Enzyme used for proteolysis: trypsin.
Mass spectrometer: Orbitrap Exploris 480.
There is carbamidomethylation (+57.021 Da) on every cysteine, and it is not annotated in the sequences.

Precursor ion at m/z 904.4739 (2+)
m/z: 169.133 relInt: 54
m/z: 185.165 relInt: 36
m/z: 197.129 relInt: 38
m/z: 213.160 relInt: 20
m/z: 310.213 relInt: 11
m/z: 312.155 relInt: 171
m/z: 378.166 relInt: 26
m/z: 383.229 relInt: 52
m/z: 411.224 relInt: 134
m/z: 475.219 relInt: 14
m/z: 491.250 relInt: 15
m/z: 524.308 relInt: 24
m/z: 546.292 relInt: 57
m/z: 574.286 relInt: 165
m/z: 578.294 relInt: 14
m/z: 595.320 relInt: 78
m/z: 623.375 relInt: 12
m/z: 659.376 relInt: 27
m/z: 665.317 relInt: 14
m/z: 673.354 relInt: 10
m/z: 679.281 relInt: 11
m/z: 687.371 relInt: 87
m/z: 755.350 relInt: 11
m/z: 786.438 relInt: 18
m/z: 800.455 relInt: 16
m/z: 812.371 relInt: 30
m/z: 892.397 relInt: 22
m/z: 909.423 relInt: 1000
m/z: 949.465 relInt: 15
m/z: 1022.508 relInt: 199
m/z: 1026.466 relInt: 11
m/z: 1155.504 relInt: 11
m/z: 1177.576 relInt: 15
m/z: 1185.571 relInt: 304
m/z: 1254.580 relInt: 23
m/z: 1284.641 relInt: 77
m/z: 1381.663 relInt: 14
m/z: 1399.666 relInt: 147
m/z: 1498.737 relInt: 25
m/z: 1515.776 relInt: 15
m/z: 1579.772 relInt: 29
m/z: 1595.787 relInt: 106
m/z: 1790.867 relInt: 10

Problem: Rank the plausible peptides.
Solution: IVPVDVYIPGCPPRPE (99%)

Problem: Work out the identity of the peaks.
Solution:
y_5+	595.320
y_6+	755.350
y_7+	812.371
y_8+	909.423
y_9+	1022.508
y_10+	1185.571
y_11+	1284.641
y_12+	1399.666
y_13+	1498.737
y_14+	1595.787
b_2+	213.160
b_3+	310.213
b_5+	524.308
b_6+	623.375
b_7+	786.438
y_5-NH3+	578.294
y_8-NH3+	892.397
y_12-H2O+	1381.663
a_2+	185.165
int. VP-CO	169.133
int. VP	197.129
int. PVD	312.155
int. DVY	378.166
int. VPVD	411.224
int. DVYI	491.250
int. PVDVY	574.286
int. PGCPPR	665.317
int. PVDVYI	687.371